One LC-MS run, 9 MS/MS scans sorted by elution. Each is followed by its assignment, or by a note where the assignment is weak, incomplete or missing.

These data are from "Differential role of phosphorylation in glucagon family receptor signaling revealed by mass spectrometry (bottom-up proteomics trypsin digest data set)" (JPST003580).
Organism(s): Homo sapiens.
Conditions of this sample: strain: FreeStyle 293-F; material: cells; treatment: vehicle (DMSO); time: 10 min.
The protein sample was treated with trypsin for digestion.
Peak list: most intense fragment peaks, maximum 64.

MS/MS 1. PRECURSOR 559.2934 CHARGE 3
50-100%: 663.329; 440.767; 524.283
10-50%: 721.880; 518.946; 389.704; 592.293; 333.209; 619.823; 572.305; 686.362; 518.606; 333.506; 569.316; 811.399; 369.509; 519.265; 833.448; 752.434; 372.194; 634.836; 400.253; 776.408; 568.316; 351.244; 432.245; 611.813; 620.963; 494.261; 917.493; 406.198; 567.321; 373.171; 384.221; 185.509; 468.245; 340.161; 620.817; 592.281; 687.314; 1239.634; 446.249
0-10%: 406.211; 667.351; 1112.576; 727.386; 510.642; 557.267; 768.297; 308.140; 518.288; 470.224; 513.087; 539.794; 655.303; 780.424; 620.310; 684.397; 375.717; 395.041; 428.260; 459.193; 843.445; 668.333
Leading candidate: (+57.02)-KADIGVAMGIAGSDVSK [unlikely, 35%]
Ions assigned: y3 333.209; y6 592.293; y7 663.329; y8 776.408; y9 833.448; b3 372.194; b8 843.445; b15(2+) 721.880; b4-17 468.245; b5-18 524.283

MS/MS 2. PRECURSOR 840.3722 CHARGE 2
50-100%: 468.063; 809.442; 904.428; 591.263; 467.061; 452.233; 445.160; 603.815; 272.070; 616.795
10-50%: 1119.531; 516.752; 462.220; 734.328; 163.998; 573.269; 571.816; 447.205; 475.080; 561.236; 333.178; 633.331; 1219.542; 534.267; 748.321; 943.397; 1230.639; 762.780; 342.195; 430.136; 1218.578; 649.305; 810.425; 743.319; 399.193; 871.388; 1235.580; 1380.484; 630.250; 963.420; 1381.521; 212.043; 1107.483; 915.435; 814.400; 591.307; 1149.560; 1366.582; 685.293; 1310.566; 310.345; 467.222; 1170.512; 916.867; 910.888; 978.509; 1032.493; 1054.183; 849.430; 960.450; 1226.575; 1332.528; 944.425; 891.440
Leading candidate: IAEC(+57.02)SSQLAEEEE(+57.02)K [likely, 70%]
Ions assigned: y2 333.178; y3 462.220; y4 591.263; y7 904.428; y8 1032.493; y8(2+) 516.752; y9 1119.531; y11 1366.582; y12(2+) 748.321; b5 561.236; b9 960.450; b6-18 630.250; b8-18 871.388; internal EEE(+57.02) 445.160

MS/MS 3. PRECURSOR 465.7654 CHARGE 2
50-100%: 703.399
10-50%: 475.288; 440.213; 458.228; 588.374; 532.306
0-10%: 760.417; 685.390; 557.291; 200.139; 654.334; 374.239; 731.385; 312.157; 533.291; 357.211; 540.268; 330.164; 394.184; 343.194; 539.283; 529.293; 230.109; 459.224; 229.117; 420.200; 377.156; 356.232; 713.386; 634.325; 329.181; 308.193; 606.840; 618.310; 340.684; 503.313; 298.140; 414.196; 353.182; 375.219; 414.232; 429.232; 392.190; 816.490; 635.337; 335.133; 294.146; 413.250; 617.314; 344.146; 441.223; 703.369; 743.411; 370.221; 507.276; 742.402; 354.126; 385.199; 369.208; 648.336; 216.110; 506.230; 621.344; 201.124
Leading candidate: (+57.02)-GIDLTQVK [likely, 75%]
Ions assigned: y3 374.239; y4 475.288; y5 588.374; y6 703.399; y7 816.490; b5 557.291; y3-18 356.232; y3-17 357.211; y6-18 685.390; y6-18(2+) 343.194; b5-18 539.283; a2 200.139; internal ID-28 201.124; internal ID 229.117; internal DLT-18 312.157; internal TQV 329.181; internal DLT 330.164; internal DLTQ 458.228

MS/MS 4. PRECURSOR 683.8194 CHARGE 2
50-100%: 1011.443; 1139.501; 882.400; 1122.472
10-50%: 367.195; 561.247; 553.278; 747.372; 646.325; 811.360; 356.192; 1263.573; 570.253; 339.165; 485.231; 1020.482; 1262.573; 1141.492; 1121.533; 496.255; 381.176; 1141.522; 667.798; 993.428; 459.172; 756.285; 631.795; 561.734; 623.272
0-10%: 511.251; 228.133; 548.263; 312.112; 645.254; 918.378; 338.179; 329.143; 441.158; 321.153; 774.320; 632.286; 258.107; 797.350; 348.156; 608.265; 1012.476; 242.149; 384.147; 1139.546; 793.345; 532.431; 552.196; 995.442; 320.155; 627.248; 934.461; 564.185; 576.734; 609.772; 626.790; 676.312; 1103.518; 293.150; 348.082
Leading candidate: NLQEAE(+57.02)EWYK [unlikely, 35%] / NLQEAEE(+57.02)WYK [unlikely, 30%]
Positional isomers that this scan does not fully resolve.
Ions assigned (best match): y3 496.255; y5 811.360; y6 882.400; y7 1011.443; y8 1139.501; y8(2+) 570.253; y9(2+) 626.790; b2 228.133; b3 356.192; b4 485.231; y2-17 293.150; y4-17 608.265; y5-18 793.345; y7-18 993.428; y8-17 1122.472; y8-18(2+) 561.247; y8-17(2+) 561.734; b3-18 338.179; b3-17 339.165; internal LQ 242.149; internal QE 258.107; internal QEA 329.143

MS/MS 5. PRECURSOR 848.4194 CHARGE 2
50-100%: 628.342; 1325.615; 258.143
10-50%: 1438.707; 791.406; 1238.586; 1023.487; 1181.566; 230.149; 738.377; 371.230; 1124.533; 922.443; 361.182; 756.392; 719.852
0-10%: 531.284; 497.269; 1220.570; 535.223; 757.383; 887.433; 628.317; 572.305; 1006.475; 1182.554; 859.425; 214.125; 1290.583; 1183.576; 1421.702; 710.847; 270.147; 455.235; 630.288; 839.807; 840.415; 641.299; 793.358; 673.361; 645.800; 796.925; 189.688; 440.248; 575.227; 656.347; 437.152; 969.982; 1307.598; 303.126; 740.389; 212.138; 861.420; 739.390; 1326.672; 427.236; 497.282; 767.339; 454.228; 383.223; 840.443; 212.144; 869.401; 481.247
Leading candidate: TRLGSASE(+57.02)FRDSQGK [unlikely, 35%]
Ions assigned: y8 1023.487; y10 1181.566; y12 1325.615; y13 1438.707; y13(2+) 719.852; b7 673.361; b8 859.425; b9 1006.475; y12-18 1307.598; y13-18(2+) 710.847; b5-18 497.282; b7-17 656.347; internal LGS 258.143

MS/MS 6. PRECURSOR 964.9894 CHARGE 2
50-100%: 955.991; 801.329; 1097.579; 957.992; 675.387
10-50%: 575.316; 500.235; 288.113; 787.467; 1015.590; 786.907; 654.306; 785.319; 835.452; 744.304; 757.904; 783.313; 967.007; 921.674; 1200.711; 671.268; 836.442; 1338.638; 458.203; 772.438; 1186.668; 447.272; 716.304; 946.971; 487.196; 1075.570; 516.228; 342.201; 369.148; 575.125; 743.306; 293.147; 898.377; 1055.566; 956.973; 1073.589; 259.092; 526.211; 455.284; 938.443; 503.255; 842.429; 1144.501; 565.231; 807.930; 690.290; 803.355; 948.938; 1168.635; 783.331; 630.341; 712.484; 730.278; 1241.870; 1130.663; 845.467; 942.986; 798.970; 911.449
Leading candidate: EEVGEE(+57.02)AIVELVENGKK [unlikely, 25%] / (+57.02)-EEVGEEAIVELVENGKK [unlikely, 5%]
Positional isomers that this scan does not fully resolve.
Ions assigned (best match): y5 575.316; y7 787.467; y9 1015.590; y13(2+) 757.904; b2 259.092; b6 730.278; b7 801.329; b5-18 526.211; b7-18 783.313; p-18(2+) 955.991; internal IVE 342.201; internal IVEL 455.284; internal EE(+57.02)AI 500.235

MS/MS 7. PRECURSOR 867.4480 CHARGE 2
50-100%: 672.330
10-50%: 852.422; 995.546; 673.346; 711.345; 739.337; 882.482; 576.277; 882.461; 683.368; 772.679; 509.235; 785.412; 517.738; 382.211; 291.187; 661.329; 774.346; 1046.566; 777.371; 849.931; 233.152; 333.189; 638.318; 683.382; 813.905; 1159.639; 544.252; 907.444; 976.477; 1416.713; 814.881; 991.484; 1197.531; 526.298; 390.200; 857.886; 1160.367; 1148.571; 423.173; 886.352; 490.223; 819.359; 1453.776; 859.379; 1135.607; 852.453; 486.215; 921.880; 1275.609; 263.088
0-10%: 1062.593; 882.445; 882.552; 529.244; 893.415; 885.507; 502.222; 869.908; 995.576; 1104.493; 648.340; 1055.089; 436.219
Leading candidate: (+57.02)-FLSNGYIPIPGQQDK [likely, 75%]
Ions assigned: y3 390.200; y6 672.330; y7 785.412; y8 882.461; y9 995.546; y13 1416.713; b5 576.277; b6 739.337; b7 852.422; b4-17 502.222; a6 711.345

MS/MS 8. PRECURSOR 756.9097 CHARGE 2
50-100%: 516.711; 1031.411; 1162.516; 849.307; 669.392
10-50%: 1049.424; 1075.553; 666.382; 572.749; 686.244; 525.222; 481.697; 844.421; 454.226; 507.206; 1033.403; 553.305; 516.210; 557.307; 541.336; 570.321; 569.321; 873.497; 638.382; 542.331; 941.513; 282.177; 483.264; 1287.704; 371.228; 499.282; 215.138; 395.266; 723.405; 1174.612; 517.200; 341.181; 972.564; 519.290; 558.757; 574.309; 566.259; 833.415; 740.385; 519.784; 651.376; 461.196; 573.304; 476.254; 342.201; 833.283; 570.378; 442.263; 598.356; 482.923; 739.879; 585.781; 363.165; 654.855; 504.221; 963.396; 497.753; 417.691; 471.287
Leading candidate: AQSLVAVVGDPIALC(+57.02) [probable, 90%]
Elemental formula: C66H113N17O21S; Mass error: +2.0 ppm; Cleavages seen: 6 of 14; Termini: one end was not made by the enzyme
Ions assigned: y3 363.165; y4 476.254; y5 573.304; y8 844.421; b5 499.282; b6 570.321; b7 669.392; b7-18 651.376; a6 542.331

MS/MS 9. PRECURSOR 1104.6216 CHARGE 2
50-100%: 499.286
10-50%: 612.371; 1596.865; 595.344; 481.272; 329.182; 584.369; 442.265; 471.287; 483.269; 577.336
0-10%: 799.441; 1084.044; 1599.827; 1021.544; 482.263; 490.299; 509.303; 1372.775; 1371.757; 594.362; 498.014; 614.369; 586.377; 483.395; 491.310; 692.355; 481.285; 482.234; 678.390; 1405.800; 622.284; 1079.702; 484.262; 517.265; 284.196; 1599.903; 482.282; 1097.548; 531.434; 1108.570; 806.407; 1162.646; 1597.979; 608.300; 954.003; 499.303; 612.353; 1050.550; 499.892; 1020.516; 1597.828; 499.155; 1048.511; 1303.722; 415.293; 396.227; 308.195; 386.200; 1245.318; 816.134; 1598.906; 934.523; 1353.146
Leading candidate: (+57.02)-SAILGLPQPLLELNDSPVFK [likely, 70%]
Ions assigned: y4 490.299; y5 577.336; y6 692.355; y7 806.407; y9 1048.511; y12 1371.757; y14 1596.865; b3 329.182; b4 442.265; b5 499.286; b6 612.371; b9 934.523; b5-18 481.272; b6-18 594.362; internal ILG 284.196